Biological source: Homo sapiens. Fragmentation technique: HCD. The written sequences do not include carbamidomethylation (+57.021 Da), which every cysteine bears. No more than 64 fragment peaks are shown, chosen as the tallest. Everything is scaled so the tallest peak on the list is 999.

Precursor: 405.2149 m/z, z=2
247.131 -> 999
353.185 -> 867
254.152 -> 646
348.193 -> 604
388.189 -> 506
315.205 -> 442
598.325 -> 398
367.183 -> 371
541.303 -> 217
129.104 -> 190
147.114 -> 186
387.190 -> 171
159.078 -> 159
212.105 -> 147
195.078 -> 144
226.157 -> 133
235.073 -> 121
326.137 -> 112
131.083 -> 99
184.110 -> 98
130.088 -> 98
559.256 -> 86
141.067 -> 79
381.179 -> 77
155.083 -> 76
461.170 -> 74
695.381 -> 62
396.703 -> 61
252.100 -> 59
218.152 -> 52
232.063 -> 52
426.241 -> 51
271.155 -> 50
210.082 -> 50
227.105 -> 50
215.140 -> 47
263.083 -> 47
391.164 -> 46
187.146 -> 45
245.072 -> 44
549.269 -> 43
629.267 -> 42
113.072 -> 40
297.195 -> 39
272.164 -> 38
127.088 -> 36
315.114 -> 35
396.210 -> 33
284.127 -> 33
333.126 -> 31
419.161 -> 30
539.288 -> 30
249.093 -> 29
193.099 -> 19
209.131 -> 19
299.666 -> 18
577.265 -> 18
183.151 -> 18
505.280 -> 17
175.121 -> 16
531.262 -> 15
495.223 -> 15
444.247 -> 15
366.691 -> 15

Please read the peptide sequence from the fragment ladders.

Precursor record: m/z 405.2149 | charge 2+ | neutral mass 808.415 Da.

y ladder, read from the C-terminal end, beginning with water plus a proton (19.018):
y1 147.114: +128.096 = K
y2 218.152: +71.038 = A
y3 315.205: +97.053 = P
y4 444.247: +129.042 = E
y5 541.303: +97.056 = P
y6 598.325: +57.022 = G
y7 695.381: +97.056 = P
The whole peptide (MH+) lies 114.04 above the last y ion, matching N

Take a proton (1.007) as the start and read the b series from the N-terminus:
b2 212.105: +211.098 = tentatively N + P, order unknown
b 495.223: +283.118 = tentatively P + W, order unknown
Beyond the last b ion, up to the whole peptide (MH+, less water): 296.19 = unidentified residues

The peptide that matches is NPGPEPAK, with a calculated mass of 808.408 Da.

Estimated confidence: confident, 99%
Explained peaks: 348.19 [y7^2+]; 315.21 [y3]; 598.33 [y6]; 541.30 [y5]; 129.10 [y1-H2O]; 147.11 [y1]; 212.11 [b2]; 195.08 [b2-NH3]; 184.11 [a2]; 130.09 [y1-NH3]; 381.18 [internal PGPE]; 695.38 [y7]; 396.70 [precursor-NH3^2+]; 252.10 [b3-NH3]; 218.15 [y2]; 426.24 [y4-H2O]; 271.16 [y5^2+]; 549.27 [internal PGPEPA]; 297.20 [y3-H2O]; 396.21 [precursor-H2O^2+]; 284.13 [internal GPE]; 299.67 [y6^2+]; 495.22 [b5]; 444.25 [y4]